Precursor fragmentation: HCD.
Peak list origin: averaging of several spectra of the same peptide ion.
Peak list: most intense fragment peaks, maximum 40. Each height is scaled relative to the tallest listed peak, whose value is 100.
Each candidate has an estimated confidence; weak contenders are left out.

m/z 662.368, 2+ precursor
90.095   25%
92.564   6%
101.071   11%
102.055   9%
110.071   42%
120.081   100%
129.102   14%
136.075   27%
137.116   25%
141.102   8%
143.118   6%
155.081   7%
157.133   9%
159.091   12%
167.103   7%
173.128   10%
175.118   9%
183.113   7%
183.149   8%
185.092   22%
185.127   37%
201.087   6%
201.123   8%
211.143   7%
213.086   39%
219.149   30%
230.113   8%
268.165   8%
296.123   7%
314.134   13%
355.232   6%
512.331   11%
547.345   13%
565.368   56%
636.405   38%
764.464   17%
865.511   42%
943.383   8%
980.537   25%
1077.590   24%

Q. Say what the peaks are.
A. y1 (185.127), y3 (355.232), y5 (565.368), y6 (636.405), y7 (764.464), y8 (865.511), y9 (980.537), y10 (1077.590), a2 (219.149), int(PL-CO) (183.149), int(PD-CO) (185.092), int(PL) (211.143), int(PD) (213.086), int(TQ) (230.113), int(PLG) (268.165), int(PDT-H2O) (296.123), int(PDT) (314.134), imm(Q) (101.071), imm(F) (120.081)

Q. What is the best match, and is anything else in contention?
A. {"FVPDTQAPLGIR(+10)": "99%"}